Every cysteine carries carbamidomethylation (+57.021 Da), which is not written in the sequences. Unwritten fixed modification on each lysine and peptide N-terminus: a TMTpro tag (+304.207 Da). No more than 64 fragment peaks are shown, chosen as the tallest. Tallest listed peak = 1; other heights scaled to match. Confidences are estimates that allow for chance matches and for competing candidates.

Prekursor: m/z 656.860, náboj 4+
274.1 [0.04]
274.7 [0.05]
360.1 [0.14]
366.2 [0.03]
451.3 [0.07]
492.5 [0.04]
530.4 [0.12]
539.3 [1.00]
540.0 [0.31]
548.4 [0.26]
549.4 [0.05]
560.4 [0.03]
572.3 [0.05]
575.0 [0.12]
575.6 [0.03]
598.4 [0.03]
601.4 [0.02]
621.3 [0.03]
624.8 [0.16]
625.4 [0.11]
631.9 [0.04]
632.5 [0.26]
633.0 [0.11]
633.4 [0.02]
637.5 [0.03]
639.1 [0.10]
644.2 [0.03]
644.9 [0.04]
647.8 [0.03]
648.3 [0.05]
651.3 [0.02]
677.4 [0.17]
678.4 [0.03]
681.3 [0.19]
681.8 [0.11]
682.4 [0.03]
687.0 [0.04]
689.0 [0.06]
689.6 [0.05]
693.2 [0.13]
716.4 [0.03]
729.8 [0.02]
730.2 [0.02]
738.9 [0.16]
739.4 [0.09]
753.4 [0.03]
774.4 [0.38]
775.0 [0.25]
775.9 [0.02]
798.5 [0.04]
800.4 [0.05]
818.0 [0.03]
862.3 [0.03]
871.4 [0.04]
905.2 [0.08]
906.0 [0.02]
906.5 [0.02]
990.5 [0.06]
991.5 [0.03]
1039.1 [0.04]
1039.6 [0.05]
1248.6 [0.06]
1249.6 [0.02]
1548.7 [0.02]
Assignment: NEEPSEEEIDAPKPK (confident)
Formula: C96[13C]21H189N21[15N]6O39
Calculated mass: 2623.4163 Da
Cleavages seen: 10 of 14
Stretches of unproven order: N1-E2, P4-E6, P12-K13
Matched peaks:
451.3  y1
530.4  y2-H2O or b2-H2O
539.3  y4++
548.4  y2
549.4  y2 isotope
560.4  b7++
575.0  y5++
624.8  b8++
632.5  y6++
677.4  b3
678.4  b3 isotope
681.3  b9++
689.0  y7++
693.2  y13+++
738.9  b10++
753.4  y8++
774.4  b4 or b11++
818.0  y9++
990.5  b6
991.5  b6 isotope
1248.6  b8
1249.6  b8 isotope

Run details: The sample was taken from Homo sapiens. The sample: material: cultured cells; extract: OOPS interface (RNA-bound proteins); mixed conditions: mesothelioma patient-derived cell lines 7T, 8T, 13T and healthy primary control cells. The digest was prepared with trypsin. Acquisition details: instrument Orbitrap Fusion Lumos, fragmentation CID. Fragments were measured at unit resolution, so match them within 0.5 m/z.